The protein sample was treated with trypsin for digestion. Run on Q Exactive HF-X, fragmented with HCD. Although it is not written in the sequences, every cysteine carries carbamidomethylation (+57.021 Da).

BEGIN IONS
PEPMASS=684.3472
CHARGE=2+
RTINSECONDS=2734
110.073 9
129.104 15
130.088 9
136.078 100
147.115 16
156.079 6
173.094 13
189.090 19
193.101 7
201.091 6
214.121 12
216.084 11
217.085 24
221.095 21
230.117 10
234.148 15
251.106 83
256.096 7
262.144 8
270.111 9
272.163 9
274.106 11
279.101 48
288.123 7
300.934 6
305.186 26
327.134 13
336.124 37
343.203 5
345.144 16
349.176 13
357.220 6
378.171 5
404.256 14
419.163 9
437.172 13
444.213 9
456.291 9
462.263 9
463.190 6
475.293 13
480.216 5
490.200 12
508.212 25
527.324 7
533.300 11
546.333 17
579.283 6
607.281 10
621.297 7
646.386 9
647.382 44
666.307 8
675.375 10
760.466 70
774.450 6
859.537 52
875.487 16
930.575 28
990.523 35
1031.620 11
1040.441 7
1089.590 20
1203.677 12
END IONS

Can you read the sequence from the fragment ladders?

Converting the precursor at m/z 684.3472 (2+) to neutral mass gives 1366.680 Da.

For the y series, read from the C-terminus and start from water plus a proton (19.018):
y1 147.115: +128.097 = K
y2 262.144: +115.029 = D
y3 349.176: +87.032 = S
y4 462.263: +113.087 = L/I
y5 533.300: +71.037 = A
y6 646.386: +113.086 = L/I
y7 774.450: +128.064 = Q
y8 875.487: +101.037 = T
y9 990.523: +115.036 = D
y10 1089.590: +99.067 = V
Delta mass, final y ion to intact peptide (MH+): 278.10 = maybe D + Y, or F + M; order not shown

b ladder as read from the N-terminus, with a proton (1.007) as the base:
b2 279.101: +278.094 = maybe D + Y, or F + M, or M + M(+15.99); order not shown
b3 378.171: +99.070 = V

Partial sequence: <278.094>VDTQLALSDK. L = Leu or Ile.

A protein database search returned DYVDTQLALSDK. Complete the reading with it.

The gap of 278.094 is DY, calculated 278.090.
Peptide mass: 1366.662 Da (calculated).

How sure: 99%
Explained peaks:
ion	m/z
y_1-H2O+	129.104
y_1-NH3+	130.088
imm(Y)	136.078
y_1+	147.115
a_2+	251.106
y_2+	262.144
internal ALS	272.163
b_2+	279.101
internal DTQ-H2O	327.134
internal TQL	343.203
internal DTQ	345.144
y_3+	349.176
b_3+	378.171
internal VDTQ	444.213
y_4+	462.263
y_5+	533.300
y_6+	646.386
y_7+	774.450
y_8+	875.487
y_9+	990.523
y_10+	1089.590
Probable second peptide in the scan: YGDTAVLTAAVASK (2+, m/z 683.87): b_2+ 221.095, y_2+ 234.148, y_3+ 305.186, b_3+ 336.124, y_4+ 404.256, b_4+ 437.172, y_5+ 475.293, b_5+ 508.212, y_6+ 546.333, b_6+ 607.281, y_7+ 647.382, y_8+ 760.466, y_9+ 859.537, y_10+ 930.575, y_11+ 1031.620, y_13+ 1203.677